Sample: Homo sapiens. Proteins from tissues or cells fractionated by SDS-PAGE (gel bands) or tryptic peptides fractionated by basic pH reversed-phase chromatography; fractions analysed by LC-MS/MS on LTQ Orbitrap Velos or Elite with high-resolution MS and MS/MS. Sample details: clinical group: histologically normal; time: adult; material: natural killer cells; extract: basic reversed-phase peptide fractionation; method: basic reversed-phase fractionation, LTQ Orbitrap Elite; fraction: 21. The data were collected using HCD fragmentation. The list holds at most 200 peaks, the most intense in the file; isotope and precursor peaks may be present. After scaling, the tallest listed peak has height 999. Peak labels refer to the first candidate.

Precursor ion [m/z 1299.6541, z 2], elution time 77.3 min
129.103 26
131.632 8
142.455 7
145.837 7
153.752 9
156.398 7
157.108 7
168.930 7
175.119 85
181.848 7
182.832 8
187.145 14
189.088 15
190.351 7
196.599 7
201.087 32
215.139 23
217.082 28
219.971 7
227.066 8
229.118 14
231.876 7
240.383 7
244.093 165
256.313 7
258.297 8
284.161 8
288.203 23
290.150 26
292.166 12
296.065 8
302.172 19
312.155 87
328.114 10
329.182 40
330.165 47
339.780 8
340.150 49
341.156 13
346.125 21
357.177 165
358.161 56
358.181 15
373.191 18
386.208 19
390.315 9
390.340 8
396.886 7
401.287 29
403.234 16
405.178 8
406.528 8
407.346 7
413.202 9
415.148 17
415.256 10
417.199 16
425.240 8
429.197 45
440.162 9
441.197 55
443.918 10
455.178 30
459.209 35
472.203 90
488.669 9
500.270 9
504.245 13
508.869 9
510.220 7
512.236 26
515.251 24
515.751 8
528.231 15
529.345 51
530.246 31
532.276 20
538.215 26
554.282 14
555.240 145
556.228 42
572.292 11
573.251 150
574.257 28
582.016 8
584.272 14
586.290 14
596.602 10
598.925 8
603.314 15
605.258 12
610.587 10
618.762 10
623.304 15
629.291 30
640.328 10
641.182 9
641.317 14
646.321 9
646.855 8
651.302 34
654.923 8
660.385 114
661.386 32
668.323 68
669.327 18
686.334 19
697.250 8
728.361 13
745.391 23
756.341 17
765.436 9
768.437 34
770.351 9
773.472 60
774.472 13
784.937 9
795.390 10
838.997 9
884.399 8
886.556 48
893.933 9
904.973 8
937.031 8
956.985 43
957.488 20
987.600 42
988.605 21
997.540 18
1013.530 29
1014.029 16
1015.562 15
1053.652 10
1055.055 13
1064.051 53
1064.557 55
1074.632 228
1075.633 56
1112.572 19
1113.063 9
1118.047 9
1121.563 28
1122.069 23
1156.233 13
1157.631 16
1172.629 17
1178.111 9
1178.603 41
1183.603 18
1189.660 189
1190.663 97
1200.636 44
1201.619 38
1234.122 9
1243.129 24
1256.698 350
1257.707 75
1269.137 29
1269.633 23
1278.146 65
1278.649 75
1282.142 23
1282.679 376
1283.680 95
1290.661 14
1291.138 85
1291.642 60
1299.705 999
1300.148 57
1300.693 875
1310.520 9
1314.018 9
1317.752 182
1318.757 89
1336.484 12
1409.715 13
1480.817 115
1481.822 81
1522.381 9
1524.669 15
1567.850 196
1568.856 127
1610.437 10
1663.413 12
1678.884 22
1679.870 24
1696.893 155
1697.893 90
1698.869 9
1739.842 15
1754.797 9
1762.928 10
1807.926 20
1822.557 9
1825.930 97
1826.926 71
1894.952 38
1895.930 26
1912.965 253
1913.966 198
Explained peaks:
ion	m/z
y1	175.119
y2	288.203
y3	401.287
y4	529.345
y5	660.385
y6	773.472
y7	886.556
y8	987.600
y9	1074.632
y10	1189.660
y11	1317.752
y12	1480.817
y13	1567.850
y14	1696.893
y15	1825.930
y16	1912.965
y16++	956.985
y17++	1013.530
y18++	1064.051
y19++	1121.563
y20++	1178.111
b2	244.093
b3	357.177
b4	472.203
b5	573.251
b6	686.334
b13	1524.669
y1-H2O	157.108
y10-NH3	1172.629
y14-H2O	1678.884
y15-H2O	1807.926
y16-H2O	1894.952
y16-NH3	1895.930
y18-H2O++	1055.055
y21-NH3++	1234.122
b5-H2O	555.240
b6-H2O	668.323
b8-H2O	884.399
a3	329.182
prec-NH3++	1291.138
TL-CO internal	187.145
ST internal	189.088
TL internal	215.139
DT internal	217.082
LD internal	229.118
TLS-H2O internal	284.161
YK internal	292.166
TLS internal	302.172
LDT-H2O internal	312.155
SEE-H2O internal	328.114
LDT internal	330.165
ELD-H2O internal	340.150
SEE internal	346.125
ELD internal	358.161
IMQ internal	373.191
STLI internal	415.256
DTLS internal	417.199
ELDT internal	459.209
ELD-H2O internal 13C	341.156
b3 13C	358.181
b5 13C	574.257
y5 13C	661.386
b6-H2O 13C	669.327
y6 13C	774.472
y16++ 13C	957.488
y8 13C	988.605
y17++ 13C	1014.029
y18++ 13C	1064.557
y9 13C	1075.633
y19++ 13C	1122.069
y10 13C	1190.663
prec-NH3++ 13C	1291.642
y11 13C	1318.757
y12 13C	1481.822
y13 13C	1568.856
y14 13C	1697.893
y15 13C	1826.926
y16 13C	1913.966
First choice: [+43.0058]-AELDTLSEESYKDSTLIMQLLR, 99%
Precursor error: +1.6 ppm; Explained intensity: 51%; Bonds covered: 20 of 21; Precursor neutral mass: 2597.294 Da; Stretches of unproven order: A1-E2